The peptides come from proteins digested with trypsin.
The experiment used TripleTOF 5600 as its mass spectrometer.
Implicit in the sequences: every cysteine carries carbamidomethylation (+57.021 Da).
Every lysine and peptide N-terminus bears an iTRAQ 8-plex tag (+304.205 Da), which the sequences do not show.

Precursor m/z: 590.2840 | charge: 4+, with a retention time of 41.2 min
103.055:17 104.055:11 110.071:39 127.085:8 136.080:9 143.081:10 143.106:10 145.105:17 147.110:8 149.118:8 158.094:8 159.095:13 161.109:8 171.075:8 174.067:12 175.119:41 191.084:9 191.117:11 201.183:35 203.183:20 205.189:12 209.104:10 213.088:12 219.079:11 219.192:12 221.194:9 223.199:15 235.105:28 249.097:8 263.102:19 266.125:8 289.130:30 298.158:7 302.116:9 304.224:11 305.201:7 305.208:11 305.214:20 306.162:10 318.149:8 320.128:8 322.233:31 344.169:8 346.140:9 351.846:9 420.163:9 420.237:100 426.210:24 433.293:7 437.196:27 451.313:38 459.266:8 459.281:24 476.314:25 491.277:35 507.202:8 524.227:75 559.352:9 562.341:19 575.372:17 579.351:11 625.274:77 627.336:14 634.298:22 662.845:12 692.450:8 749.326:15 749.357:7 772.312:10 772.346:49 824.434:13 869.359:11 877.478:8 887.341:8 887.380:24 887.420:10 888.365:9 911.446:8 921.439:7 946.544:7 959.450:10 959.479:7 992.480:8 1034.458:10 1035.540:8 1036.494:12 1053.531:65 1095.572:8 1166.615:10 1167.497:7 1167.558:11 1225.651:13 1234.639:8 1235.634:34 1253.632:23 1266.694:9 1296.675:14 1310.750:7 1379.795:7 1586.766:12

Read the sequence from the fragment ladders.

Precursor m/z 590.2840 at 4+ works out to 2357.107 Da neutral mass.

y ions: C-terminus first, starting mass water plus a proton (19.018):
y1 175.119: +156.101 = R
y2 306.162: +131.043 = M
y3 437.196: +131.034 = M
y4 524.227: +87.031 = S
y5 625.274: +101.047 = T
y6 772.346: +147.072 = F
y7 887.380: +115.034 = D
y8 1034.458: +147.078 = F
What is left from the last y ion to MH+: 1323.66 = a gap, left open

b ladder as read from the N-terminus, with a proton (1.007) as the base:
b1 420.237: +419.230 = D with the terminal +304.21
b2 491.277: +71.040 = A
b ion 1053.531: +562.254 = a gap, left open
b ion 1166.615: +113.084 = L/I
b ion 1253.632: +87.017 = S
b ion 1586.766: +333.134 = a gap that may be F + W, or M(+15.99) + W (this step gives no order)

Joining the ladders at b 1253.632 and y 1034.458: 71.03 = A

From these steps alone: DA<gap 562.254>LSAFDFTSMMR. Mass does not tell L from I, so L stands for either.

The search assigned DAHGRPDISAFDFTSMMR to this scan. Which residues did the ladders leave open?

HGRPD accounts for the 562.254 gap (calc. 562.261).
Its calculated mass is 2357.120 Da, and the precursor gives 2357.107.

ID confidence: 99%
Peak identities:
y1 175.119
y2 306.162
y3 437.196
y4 524.227
y5 625.274
y6 772.346
y7 887.380
y8 1034.458
b1 420.237
b2 491.277
b7 1053.531
b7^3+ 351.846
b8 1166.615
b9 1253.632
b9^2+ 627.336
b10^2+ 662.845
b12 1586.766
y1-NH3 158.094
y2-NH3 289.130
y3-NH3 420.163
y4-NH3 507.202
y7-H2O 869.359
b5-NH3 824.434
b7-H2O 1035.540
b7-NH3 1036.494
b9-H2O 1235.634
a9 1225.651
internal-SM-CO 191.084
internal-AH 209.104
internal-PD 213.088
internal-SM 219.079
internal-FD-CO 235.105
internal-FD 263.102
internal-AHG 266.125
internal-TSM-H2O 302.116
internal-TSM 320.128
internal-GRPD 426.210
imm. M 104.055
imm. H 110.071